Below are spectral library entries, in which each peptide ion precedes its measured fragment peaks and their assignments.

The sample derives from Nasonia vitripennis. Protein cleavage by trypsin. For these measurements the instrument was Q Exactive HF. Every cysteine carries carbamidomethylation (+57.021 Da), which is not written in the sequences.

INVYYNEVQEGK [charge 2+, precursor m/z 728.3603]
-----
> (107.714,1)
> (120.081,1)
> (129.102,5) [y1-H2O]
> (131.118,1)
> (136.076,13) [immonium Y]
> (141.102,1)
> (147.112,3) [y1]
> (173.129,3)
> (183.113,11)
> (186.123,11) [y2-H2O]
> (200.139,7) [a2]
> (201.122,3)
> (204.134,9) [y2]
> (211.107,13) [b2-NH3]
> (214.118,7) [NV internal]
> (216.036,1)
> (228.134,100) [b2]
> (235.142,6) [VY-CO internal]
> (244.093,1) [NE internal]
> (263.138,4) [VY internal]
> (282.181,14)
> (283.144,2)
> (300.187,1)
> (310.172,1) [b3-NH3]
> (315.165,5) [y3-H2O]
> (327.131,3) [YY internal]
> (327.202,28) [b3]
> (333.175,8) [y3]
> (343.158,3) [NEV internal]
> (377.182,6) [NVY internal]
> (391.197,2)
> (407.154,4) [YNE internal]
> (443.223,5) [y4-H2O]
> (444.208,9) [y4-NH3]
> (445.244,9)
> (461.235,13) [y4]
> (506.221,4) [YNEV internal]
> (560.303,13) [y5]
> (570.216,2) [YYNE internal]
> (634.275,2)
> (669.289,2)
> (689.350,6) [y6]
> (763.327,1)
> (765.335,4)
> (766.337,6)
> (785.376,1) [y7-H2O]
> (786.367,4) [y7-NH3]
> (797.343,2)
> (803.388,21) [y7]
> (880.363,1)
> (926.389,1)
> (949.424,1) [y8-NH3]
> (966.451,40) [y8]
> (1040.422,1)
> (1041.391,3)
> (1042.394,4)
> (1112.479,2) [y9-NH3]
> (1129.514,42) [y9]
> (1154.484,1)
> (1155.484,3)
> (1228.586,20) [y10]
> (1230.607,3)
> (1342.617,5) [y11]
> (1353.596,2)
-----
Estimated confidence: firm, 99%

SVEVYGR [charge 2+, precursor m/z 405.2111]
-----
> (60.045,2) [a1]
> (69.070,2)
> (70.066,12)
> (72.081,17) [immonium V]
> (74.061,2)
> (84.045,4) [immonium E-H2O]
> (84.081,15)
> (86.097,36)
> (87.056,5)
> (88.040,3)
> (91.055,1)
> (101.071,4)
> (102.055,5) [immonium E]
> (110.072,15)
> (112.087,1) [immonium R-NH3]
> (114.092,5)
> (120.081,26)
> (127.086,1)
> (129.066,2)
> (129.102,19)
> (130.086,5)
> (136.076,36) [immonium Y]
> (141.102,2)
> (143.118,5)
> (147.112,10)
> (158.092,2) [y1-NH3]
> (159.113,100) [a2]
> (166.061,1)
> (171.113,1)
> (173.128,2)
> (175.119,18) [y1]
> (183.112,6)
> (187.107,27) [b2]
> (191.117,1)
> (193.097,4) [YG-CO internal]
> (198.105,2)
> (200.139,9)
> (201.123,6) [VE-CO internal]
> (217.082,2)
> (221.092,1) [YG internal]
> (222.655,1)
> (228.134,2)
> (229.119,4) [VE internal]
> (232.140,8) [y2]
> (245.077,2)
> (247.106,2)
> (260.195,1)
> (265.118,2)
> (288.203,1)
> (302.462,3)
> (316.150,6) [b3]
> (354.724,2)
> (357.225,1)
> (378.175,6) [y3-NH3]
> (389.250,5)
> (395.203,14) [y3]
> (421.224,1)
> (458.252,2)
> (494.272,16) [y4]
> (518.295,10)
> (520.285,6)
> (584.285,3)
> (605.301,4) [y5-H2O]
> (623.314,26) [y5]
-----
Estimated confidence: firm, 99%